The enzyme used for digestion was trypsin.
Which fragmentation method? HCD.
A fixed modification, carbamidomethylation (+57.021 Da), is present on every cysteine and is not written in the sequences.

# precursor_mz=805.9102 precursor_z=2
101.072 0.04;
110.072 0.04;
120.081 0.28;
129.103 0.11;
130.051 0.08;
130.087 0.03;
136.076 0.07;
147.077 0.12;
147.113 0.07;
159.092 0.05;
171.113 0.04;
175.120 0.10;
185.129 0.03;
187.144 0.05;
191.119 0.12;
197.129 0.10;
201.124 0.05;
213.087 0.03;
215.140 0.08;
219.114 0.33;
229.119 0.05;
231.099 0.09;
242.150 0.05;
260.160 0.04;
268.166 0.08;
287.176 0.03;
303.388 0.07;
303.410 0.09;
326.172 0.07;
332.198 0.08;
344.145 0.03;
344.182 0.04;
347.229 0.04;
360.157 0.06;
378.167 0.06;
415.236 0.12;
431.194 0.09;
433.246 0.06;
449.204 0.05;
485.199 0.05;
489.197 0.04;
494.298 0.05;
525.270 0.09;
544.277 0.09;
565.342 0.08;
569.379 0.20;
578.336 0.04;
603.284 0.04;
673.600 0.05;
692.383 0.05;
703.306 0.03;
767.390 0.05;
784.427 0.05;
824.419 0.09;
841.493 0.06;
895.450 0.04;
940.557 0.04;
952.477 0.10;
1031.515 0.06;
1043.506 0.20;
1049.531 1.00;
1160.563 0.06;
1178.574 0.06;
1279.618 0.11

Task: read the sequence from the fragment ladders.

The precursor is at m/z 805.9102, its charge is 2+, and its neutral mass is 1609.806 Da.

The y ions, taken from the C-terminus, build up from water plus a proton (19.018):
y1 147.113: +128.095 = K
y3 347.229: +200.116 = a gap (could be L/I + S, or T + V, in either order)
y4 494.298: +147.069 = F
y5 565.342: +71.044 = A
y7 767.390: +202.048 = a gap (could be D + S, in either order)
y8 824.419: +57.029 = G
y9 895.450: +71.031 = A
y10 952.477: +57.027 = G
y11 1049.531: +97.054 = P
y12 1178.574: +129.043 = E
y13 1279.618: +101.044 = T
Difference between MH+ and the last y ion: 331.20 = a gap, not read here

b ions read from the N-terminal end; the starting point is a proton (1.007):
b2 219.114: +218.107 = a gap (could be A + F, in either order)
b3 332.198: +113.084 = L/I
b4 433.246: +101.048 = T

Result: [gap 218.107]LTEPGAG[gap 202.048]AF[gap 200.116]K, incomplete where a mass is shown. L is written for L/I.

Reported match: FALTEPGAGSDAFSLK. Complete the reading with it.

The gap of 218.107 is FA, calculated 218.106.
The gap of 202.048 is SD, calculated 202.059.
The gap of 200.116 is SL, calculated 200.116.
Its calculated mass is 1609.799 Da, and the precursor gives 1609.806.

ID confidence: firm, 99%
Assigned peaks: imm(F) = 120.081, y1-H2O = 129.103, y1-NH3 = 130.087, y1 = 147.113, internal-AL = 185.129, internal-LT-CO = 187.144, a2 = 191.119, internal-LT-H2O = 197.129, internal-SL = 201.124, internal-TE-H2O = 213.087, internal-LT = 215.140, b2 = 219.114, internal-TE = 231.099, internal-LTE-H2O = 326.172, b3 = 332.198, internal-LTE = 344.182, y3 = 347.229, b4-H2O = 415.236, b4 = 433.246, internal-PGAGSD = 485.199, y4 = 494.298, y11++ = 525.270, b5-H2O = 544.277, y5 = 565.342, y7 = 767.390, y8 = 824.419, y9 = 895.450, y10 = 952.477, y11-H2O = 1031.515, y11 = 1049.531, y12-H2O = 1160.563, y12 = 1178.574, y13 = 1279.618